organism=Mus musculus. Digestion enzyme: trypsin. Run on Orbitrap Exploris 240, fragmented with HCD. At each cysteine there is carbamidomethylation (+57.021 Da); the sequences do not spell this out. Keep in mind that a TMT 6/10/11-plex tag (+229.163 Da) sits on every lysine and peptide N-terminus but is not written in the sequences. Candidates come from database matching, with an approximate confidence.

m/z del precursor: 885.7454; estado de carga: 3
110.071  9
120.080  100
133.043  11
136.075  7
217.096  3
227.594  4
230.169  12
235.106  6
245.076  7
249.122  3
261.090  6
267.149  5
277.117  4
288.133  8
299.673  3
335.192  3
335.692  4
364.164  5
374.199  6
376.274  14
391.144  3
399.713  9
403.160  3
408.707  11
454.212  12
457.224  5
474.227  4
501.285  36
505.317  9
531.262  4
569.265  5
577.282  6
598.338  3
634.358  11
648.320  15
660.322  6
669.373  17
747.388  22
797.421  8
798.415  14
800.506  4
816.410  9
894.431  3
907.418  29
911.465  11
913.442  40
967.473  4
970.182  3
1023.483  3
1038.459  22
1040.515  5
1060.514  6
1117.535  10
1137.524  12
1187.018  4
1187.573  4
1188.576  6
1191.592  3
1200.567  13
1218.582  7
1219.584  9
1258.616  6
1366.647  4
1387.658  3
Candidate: SMEAVCMVMEAFENYEEK
Match probability: 99%
Formula: C108[13C]8H181N23[15N]2O37S4
Mass error: +0.1 ppm
Backbone bonds with an ion: 15 of 17
Species: Mus musculus
Residues the ladder does not order: S1-E3
Peak labels:
  376.274 y1
  505.317 y2
  634.358 y3
  797.421 y4
  911.465 y5
  1040.515 y6
  1187.573 y7
  1258.616 y8
  1387.658 y9
  577.282 b3
  648.320 b4
  747.388 b5
  907.418 b6
  1038.459 b7
  1137.524 b8
  894.431 y5-NH3
  1023.483 y6-NH3
  249.122 internal FE-CO
  261.090 internal ME
  277.117 internal FE
  391.144 internal VCM
  120.080 imm F
  133.043 imm C(cam)
  136.075 imm Y
  230.169 tag ion